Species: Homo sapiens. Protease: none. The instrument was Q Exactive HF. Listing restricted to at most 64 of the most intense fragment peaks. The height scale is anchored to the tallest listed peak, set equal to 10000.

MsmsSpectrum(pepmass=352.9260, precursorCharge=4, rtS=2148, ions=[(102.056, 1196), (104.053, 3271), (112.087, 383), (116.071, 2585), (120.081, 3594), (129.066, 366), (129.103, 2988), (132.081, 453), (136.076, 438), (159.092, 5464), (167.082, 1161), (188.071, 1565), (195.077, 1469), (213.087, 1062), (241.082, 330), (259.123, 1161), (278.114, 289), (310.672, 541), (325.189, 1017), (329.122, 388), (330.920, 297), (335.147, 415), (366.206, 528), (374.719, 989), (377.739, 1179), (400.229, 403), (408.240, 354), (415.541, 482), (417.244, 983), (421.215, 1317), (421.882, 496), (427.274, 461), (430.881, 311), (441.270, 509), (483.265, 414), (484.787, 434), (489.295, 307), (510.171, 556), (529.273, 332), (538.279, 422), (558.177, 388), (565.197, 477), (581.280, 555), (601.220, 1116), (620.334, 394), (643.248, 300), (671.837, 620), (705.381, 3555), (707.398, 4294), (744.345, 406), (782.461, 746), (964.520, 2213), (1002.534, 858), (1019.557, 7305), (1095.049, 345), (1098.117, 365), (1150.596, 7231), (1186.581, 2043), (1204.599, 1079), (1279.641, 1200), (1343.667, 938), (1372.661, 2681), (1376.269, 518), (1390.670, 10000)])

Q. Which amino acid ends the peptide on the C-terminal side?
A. Tryptophan [W].

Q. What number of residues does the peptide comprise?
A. Peptide length = 10 residues.

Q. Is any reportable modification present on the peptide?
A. No reportable modification.

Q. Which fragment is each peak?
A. {"a1": 102.056, "M immonium": 104.053, "R-NH3 immonium": 112.087, "W immonium": 159.092, "b2-H2O": 241.082, "y4^2+": 310.672, "y5-NH3^2+": 366.206, "y5^2+": 374.719, "int. RDK": 400.229, "y3": 489.295, "y4": 620.334, "b5-H2O": 643.248, "y7-NH3": 1002.534, "y7": 1019.557, "y8": 1150.596, "b9-H2O": 1186.581, "b9": 1204.599, "y9": 1279.641}

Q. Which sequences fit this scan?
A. EEMRDKMRKW
Posterior probability: 99%

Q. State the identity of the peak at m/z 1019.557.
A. The peak at m/z 1019.557 is the ion y7, which here means the last 7 residues (RDKMRKW), charge 1+.

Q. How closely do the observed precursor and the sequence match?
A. Taking 352.9261 as the calculated m/z, the error equals -0.2 ppm.